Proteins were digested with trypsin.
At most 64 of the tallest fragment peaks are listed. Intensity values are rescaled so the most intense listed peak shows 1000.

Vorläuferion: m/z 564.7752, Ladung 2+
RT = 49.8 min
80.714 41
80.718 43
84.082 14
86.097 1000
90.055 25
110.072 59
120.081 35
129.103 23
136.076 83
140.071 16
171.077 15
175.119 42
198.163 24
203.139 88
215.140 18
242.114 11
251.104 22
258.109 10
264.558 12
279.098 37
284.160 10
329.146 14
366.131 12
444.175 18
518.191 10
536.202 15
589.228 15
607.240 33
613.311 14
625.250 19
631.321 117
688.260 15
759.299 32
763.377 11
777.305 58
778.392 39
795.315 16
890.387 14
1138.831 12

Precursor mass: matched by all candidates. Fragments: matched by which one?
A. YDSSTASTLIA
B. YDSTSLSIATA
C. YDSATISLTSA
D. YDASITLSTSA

A
Matched b and y fragment ions: 5 for A, 3 for B, 3 for C and 2 for D.

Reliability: very high, 99%
Fragment assignments:
86.10 immonium L/I
90.06 y1
136.08 immonium Y
203.14 y2
215.14 int. TL
251.10 a2
279.10 b2
366.13 b3
536.20 b5-H2O
607.24 b6-H2O
625.25 b6
795.32 b8-H2O